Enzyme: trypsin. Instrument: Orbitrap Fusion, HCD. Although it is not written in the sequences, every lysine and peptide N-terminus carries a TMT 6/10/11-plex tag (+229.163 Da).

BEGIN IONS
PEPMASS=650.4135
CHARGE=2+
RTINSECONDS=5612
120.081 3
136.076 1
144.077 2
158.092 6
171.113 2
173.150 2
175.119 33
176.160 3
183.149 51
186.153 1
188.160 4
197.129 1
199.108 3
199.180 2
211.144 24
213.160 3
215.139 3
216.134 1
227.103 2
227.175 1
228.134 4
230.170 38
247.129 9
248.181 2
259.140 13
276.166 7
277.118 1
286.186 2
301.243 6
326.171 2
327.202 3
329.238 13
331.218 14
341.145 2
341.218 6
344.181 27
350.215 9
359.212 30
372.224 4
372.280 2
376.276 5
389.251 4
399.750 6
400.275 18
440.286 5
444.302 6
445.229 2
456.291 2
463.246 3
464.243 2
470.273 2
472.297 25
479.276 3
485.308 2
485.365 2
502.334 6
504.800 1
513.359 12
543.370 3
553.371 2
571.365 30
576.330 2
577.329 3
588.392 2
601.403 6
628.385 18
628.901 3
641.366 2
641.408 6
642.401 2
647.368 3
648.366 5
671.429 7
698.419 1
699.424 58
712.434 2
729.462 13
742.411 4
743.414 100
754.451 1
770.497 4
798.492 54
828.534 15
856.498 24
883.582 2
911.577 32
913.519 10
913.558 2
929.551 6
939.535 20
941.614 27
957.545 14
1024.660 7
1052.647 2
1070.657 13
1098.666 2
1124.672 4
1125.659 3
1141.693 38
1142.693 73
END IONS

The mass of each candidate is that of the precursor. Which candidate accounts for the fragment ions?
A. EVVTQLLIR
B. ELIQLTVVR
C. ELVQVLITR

Choice C (ELVQVLITR). Matching the b and y ions to the spectrum gives 3 for A, 5 for B and 15 for C.

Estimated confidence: 99%
Peak labels: 158.092 = y1-NH3; 175.119 = y1; 230.170 = cleaved tag; 259.140 = y2-NH3; 276.166 = y2; 327.202 = internal VQV; 331.218 = a1; 341.218 = internal LVQ; 359.212 = b1; 372.224 = y3-NH3; 389.251 = y3; 440.286 = internal LVQV; 444.302 = a2; 472.297 = b2; 485.308 = y4-NH3; 502.334 = y4; 543.370 = a3; 571.365 = b3; 601.403 = y5; 641.408 = prec-H2O++; 671.429 = a4; 699.424 = b4; 712.434 = y6-NH3; 729.462 = y6; 770.497 = a5; 798.492 = b5; 828.534 = y7; 883.582 = a6; 911.577 = b6; 941.614 = y8; 1024.660 = b7